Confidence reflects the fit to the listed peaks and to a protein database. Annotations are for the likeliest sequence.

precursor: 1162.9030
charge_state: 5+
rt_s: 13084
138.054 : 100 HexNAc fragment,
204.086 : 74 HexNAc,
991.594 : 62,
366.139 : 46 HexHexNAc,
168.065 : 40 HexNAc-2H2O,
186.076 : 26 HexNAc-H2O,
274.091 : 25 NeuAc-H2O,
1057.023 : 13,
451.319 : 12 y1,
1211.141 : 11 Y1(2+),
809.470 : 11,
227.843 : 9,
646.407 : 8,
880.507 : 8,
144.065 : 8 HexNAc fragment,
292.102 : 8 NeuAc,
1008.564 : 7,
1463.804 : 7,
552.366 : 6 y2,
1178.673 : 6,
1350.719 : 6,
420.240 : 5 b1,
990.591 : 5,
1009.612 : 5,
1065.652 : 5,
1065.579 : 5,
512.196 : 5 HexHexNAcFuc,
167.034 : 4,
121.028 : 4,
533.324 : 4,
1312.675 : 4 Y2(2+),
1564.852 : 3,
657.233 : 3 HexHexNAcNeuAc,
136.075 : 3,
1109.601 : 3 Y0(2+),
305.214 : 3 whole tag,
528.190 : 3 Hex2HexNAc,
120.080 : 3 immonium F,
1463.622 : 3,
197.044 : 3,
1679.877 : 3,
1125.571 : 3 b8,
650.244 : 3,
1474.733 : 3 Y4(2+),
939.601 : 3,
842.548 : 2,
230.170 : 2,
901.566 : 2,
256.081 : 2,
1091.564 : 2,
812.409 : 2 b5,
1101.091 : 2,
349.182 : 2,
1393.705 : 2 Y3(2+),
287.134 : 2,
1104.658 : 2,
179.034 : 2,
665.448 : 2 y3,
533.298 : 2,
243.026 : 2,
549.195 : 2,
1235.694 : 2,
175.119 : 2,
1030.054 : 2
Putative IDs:
* (tmtpro)-DASSFLAEWQNITK(tmtpro), glycosylated (about 3592 Da of glycan, composition uncertain), probability 0.90

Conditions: The biological material was derived from Homo sapiens. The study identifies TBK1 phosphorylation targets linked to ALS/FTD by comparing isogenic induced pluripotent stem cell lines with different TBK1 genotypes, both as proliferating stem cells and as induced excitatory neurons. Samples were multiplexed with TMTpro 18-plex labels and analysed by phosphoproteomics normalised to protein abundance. Sample conditions: method: TMTpro 18-plex, Orbitrap HCD MS2. enzyme=trypsin. Fragment ions were generated by HCD.